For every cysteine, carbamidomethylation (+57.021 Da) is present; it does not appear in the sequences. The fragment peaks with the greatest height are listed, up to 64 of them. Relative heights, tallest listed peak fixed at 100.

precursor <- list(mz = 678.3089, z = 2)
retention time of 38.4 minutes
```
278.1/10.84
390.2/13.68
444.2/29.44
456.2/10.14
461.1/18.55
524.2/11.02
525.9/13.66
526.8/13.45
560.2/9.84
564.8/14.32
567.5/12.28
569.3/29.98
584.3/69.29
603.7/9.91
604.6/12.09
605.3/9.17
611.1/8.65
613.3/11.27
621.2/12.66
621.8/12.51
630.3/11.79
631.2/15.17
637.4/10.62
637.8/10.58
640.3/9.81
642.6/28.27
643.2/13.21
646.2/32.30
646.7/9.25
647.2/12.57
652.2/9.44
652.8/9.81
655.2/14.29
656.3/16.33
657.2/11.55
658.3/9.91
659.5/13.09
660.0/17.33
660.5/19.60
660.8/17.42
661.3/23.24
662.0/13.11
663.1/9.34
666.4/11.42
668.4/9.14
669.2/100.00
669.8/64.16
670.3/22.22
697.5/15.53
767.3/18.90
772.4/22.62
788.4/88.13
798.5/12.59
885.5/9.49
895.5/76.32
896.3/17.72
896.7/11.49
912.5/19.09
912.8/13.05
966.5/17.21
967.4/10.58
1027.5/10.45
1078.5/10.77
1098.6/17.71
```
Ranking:
  M(ox)GGQAGADQFVMK, probability 99%
Elemental formula: C56H90N16O19S2; Calculated monoisotopic mass: 1354.6010 Da; Mass error: +1.7 ppm; Explained intensity: 28%; Backbone bonds with an ion: 6 of 12; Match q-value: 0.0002; Precursor neutral mass: 1354.603 Da
Peak labels:
278.1	y2
524.2	y4
652.2	y5
767.3	y6
895.5	y8
966.5	y9
390.2	b4
461.1	b5
1078.5	b11
444.2	b5-NH3
669.2	precursor-H2O^2
896.3	y8+i
967.4	y9+i

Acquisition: The biological source of the sample is Arabidopsis thaliana. Recorded for this sample: strain: Col-0; material: seedlings; time: 12 days growth; extract: Strep-Tactin affinity purification of TST-AGO1 complexes. The proteins had been digested by trypsin. These are CID spectra acquired on Orbitrap Fusion. MS2 resolution: low (0.5 m/z tolerance).